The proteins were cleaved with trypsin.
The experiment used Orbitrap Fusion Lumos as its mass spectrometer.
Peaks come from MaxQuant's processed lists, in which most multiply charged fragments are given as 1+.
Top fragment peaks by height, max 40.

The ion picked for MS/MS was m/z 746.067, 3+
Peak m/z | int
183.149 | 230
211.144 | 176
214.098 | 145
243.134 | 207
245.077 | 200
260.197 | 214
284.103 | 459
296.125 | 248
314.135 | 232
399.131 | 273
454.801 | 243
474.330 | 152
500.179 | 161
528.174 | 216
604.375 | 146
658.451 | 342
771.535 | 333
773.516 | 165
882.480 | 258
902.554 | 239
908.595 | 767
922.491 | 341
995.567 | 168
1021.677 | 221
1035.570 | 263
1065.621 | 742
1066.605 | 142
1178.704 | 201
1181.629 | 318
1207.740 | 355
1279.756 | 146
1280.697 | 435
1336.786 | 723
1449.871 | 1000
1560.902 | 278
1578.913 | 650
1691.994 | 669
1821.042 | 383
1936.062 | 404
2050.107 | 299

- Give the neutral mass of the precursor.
  2235.179 Da, where the mass equals 3 times (m/z − 1.00728).

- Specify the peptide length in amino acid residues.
  19 residues in total.

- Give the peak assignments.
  [(1449.87, "y13"), (908.60, "y8"), (1336.79, "y12"), (1691.99, "y15"), (1578.91, "y14"), (284.10, "b2-17"), (1936.06, "y17"), (1821.04, "y16"), (1207.74, "y11"), (658.45, "y6"), (771.54, "y7"), (2050.11, "y18"), (1560.90, "y14-18"), (399.13, "b3-17"), (454.80, "y8^2"), (1021.68, "y9"), (528.17, "b4-17"), (260.20, "y2"), (243.13, "internal EL"), (245.08, "internal DE"), (474.33, "y4"), (604.38, "y11^2")]

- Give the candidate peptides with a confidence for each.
  WNDELELEDAIHIALLTLK
Conf.: confident, 99%

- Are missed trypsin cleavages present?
  No, none.

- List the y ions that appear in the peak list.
  y2, y4, y6, y7, y8, y9, y11, y12, y13, y14, y15, y16, y17 and y18.

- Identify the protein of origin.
  Proteasome subunit alpha type-2 (PRE8, P23639), residues 179 to 197.

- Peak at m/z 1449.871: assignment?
  The ion observed at m/z 1449.871 is y13. It represents the last 13 residues (LEDAIHIALLTLK), charge 1+.